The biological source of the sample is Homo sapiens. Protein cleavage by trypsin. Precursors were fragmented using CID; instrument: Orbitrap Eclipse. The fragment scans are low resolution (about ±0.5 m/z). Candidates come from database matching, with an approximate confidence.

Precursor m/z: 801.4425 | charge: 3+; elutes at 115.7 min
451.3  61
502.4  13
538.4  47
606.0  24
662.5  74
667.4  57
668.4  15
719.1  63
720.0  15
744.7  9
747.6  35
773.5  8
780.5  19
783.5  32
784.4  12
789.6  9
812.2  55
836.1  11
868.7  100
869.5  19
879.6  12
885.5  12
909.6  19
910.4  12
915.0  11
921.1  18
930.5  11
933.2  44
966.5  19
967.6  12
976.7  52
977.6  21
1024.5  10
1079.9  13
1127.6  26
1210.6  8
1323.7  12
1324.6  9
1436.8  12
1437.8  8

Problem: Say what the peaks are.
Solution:
451.3	y1
538.4	y2
667.4	y3
780.5	y4
909.6	y5
966.5	y6
921.1	y13^2+
1024.5	b7
1210.6	b8
606.0	b8^2+
1323.7	b9
662.5	b9^2+
1436.8	b10
719.1	b10^2+
812.2	b12^2+
868.7	b13^2+
933.2	b14^2+
976.7	b15^2+
747.6	y10^2+ or b11^2+
668.4	y3 isotope
967.6	y6 isotope
1324.6	b9 isotope
1437.8	b10 isotope

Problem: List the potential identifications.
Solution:
  (tmtpro)-LSGEAFDWLLGEIESK(tmtpro) (secure, 99%)